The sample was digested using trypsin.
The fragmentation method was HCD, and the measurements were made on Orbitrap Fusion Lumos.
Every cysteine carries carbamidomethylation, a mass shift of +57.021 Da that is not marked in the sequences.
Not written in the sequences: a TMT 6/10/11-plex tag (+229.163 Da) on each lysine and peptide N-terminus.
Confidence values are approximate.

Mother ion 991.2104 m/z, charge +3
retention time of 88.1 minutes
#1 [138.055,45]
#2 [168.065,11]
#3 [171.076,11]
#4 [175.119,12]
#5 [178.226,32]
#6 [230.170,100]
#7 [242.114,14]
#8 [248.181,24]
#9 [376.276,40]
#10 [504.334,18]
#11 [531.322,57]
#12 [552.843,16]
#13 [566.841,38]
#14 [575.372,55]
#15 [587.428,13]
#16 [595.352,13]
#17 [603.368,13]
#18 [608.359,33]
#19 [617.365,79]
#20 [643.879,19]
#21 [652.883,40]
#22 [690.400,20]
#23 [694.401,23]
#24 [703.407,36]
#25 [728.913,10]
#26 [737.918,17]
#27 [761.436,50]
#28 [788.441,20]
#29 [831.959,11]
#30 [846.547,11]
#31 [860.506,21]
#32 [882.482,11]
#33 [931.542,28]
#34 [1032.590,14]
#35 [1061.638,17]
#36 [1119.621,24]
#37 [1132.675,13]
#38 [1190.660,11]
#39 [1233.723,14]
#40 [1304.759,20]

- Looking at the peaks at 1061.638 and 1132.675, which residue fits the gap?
  The peaks are 71.037 apart, matching alanine (A) with residue mass 71.037.

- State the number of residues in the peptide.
  Its length is 24 residues.

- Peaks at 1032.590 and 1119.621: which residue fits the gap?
  The residue mass of serine (S) is 87.032, which matches the gap of 87.031.

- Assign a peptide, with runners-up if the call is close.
  KGTTTNATATSTSTASTAVADAQK
Confidence in the match: very strong

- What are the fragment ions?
  230.17: intact tag, 376.28: y1, 504.33: y2, 531.32: b6(2+), 566.84: b7(2+), 575.37: y3, 587.43: b1, 608.36: b8-H2O(2+), 617.37: b8(2+), 643.88: b9-H2O(2+), 652.88: b9(2+), 690.40: y4, 694.40: b10-H2O(2+), 703.41: b10(2+), 737.92: b11-H2O(2+), 761.44: y5, 788.44: b12-H2O(2+), 831.96: b13-H2O(2+), 846.55: b4, 860.51: y6, 882.48: b14-H2O(2+), 931.54: y7, 1032.59: y8, 1061.64: b6, 1119.62: y9, 1132.68: b7, 1190.66: y10, 1233.72: b8, 1304.76: b9